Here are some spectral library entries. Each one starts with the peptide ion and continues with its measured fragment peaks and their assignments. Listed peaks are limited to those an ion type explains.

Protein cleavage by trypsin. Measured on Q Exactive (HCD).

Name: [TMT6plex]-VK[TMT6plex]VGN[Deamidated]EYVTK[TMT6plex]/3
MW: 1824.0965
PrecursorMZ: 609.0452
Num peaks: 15
136.077 26 imm(Y)
230.173 100 tag ion
301.247 8 a1
329.242 11 b1
343.755 10 b2^2+
376.279 35 y1
477.328 29 y2
479.315 65 b5^2+
543.838 24 b6^2+
576.398 12 y3
625.370 17 b7^2+
739.461 10 y4
748.949 7 y9^2+
868.503 11 y5
1040.552 10 y7
ID confidence: 98%

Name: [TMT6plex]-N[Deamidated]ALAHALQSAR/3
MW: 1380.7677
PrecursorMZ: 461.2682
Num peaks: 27
101.072 4 imm(Q)
110.073 100 imm(H)
112.088 3 imm(R-17)
157.135 4 int. AL-28
158.094 7 y1-17
175.121 15 y1
181.110 3 int. AH-28
185.130 2 int. AL
209.106 6 int. AH
230.172 12 tag ion
242.152 2 int. LQ
316.164 3 y3-17
333.191 4 y3
345.201 9 b1
369.214 7 b5^2+
388.243 6 a2
391.721 3 y7^2+
404.733 6 b6^2+
416.238 23 b2
444.225 4 y4-17
501.329 8 a3
529.324 32 b3
572.367 6 a4
574.336 14 y5
600.362 43 b4
645.375 22 y6
782.433 4 y7
ID confidence: 99%

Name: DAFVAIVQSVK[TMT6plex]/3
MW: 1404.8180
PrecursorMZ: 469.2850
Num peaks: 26
101.072 13 imm(Q)
120.082 100 imm(F)
157.135 11 int. AI-28
159.078 37 a2
171.114 10 int. VA
185.130 9 int. AI
187.073 11 b2
219.115 3 int. AF
219.151 19 int. FV-28
228.136 7 int. VQ
230.173 19 tag ion
247.147 22 int. FV
284.200 7 int. VAI
318.184 16 int. AFV
334.143 26 b3
336.719 9 y4-18^2+
376.280 75 y1
431.271 3 int. FVAI
433.213 14 b4
475.349 27 y2
504.250 15 b5
562.382 53 y3
672.431 5 y4-18
673.415 14 y4-17
690.440 13 y4
789.510 6 y5
ID confidence: 99%